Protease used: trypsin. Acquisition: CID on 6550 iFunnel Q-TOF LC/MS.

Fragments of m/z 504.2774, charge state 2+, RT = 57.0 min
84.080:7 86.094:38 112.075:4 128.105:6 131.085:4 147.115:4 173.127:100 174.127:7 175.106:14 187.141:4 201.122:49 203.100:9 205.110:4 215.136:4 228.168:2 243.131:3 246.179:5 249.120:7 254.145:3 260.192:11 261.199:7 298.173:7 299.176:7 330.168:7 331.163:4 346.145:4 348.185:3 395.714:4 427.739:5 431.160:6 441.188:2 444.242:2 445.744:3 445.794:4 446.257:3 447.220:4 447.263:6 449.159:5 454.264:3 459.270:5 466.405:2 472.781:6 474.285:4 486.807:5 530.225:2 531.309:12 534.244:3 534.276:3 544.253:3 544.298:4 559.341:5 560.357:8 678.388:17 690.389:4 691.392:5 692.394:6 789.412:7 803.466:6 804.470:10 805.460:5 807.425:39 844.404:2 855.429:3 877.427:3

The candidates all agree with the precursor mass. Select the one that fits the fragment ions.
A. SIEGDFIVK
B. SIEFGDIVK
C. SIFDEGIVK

Answer: B

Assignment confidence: 0.99
Peak labels: imm. K-NH3 (84.080), imm. L/I (86.094), y1+ (147.115), a2+ (173.127), b2+ (201.122), y2-H2O+ (228.168), internal-IE (243.131), y2+ (246.179), b3+ (330.168), internal-IEFG (447.220), y4+ (474.285), y5+ (531.309), y6+ (678.388), y7-H2O+ (789.412), y7+ (807.425)